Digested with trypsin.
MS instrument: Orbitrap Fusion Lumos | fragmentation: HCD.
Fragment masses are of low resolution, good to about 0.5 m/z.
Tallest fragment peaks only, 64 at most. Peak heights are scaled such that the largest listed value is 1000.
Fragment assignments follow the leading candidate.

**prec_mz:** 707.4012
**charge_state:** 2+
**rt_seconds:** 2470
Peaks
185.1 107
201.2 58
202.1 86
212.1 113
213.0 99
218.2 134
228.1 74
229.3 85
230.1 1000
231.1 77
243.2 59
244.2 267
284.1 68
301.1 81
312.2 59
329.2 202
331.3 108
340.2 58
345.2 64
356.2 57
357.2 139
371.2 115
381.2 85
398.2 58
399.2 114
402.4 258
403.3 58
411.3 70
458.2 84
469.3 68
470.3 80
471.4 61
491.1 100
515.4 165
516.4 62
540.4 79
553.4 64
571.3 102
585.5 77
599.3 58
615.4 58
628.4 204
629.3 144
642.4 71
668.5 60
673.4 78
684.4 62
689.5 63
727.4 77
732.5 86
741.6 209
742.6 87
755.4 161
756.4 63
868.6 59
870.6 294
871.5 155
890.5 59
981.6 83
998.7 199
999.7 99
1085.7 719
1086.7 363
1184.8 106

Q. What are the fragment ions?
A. 218.2: y2 +AK; 331.3: y3 +I; 402.4: y4 +A; 515.4: y5 +I; 628.4: y6 +L; 741.6: y7 +I; 371.2: y7 2+; 870.6: y8 +E; 998.7: y9 +Q; 1085.7: y10 +S; 1184.8: y11 +V; 230.1: b2 +DN; 329.2: b3 +V; 673.4: b6 +SQE; 201.2: y2-NH3; 981.6: y9-NH3; 212.1: b2-H2O; 312.2: b3-NH3; 398.2: b4-H2O; 399.2: b4-NH3; 202.1: a2; 301.1: a3; 403.3: y4 isotope; 742.6: y7 isotope; 871.5: y8 isotope; 999.7: y9 isotope; 1086.7: y10 isotope

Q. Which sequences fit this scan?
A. DNVSQEILIAIAK
Match probability: 99%

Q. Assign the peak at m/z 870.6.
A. The signal at m/z 870.6 is annotated y8: the last 8 residues (EILIAIAK), charge 1+.

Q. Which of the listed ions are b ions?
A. b2, b3 and b6.

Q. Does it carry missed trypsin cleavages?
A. There are none.

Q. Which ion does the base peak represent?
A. The peak at m/z 230.1 is the ion b2, which here means the first 2 residues (DN), charge 1+.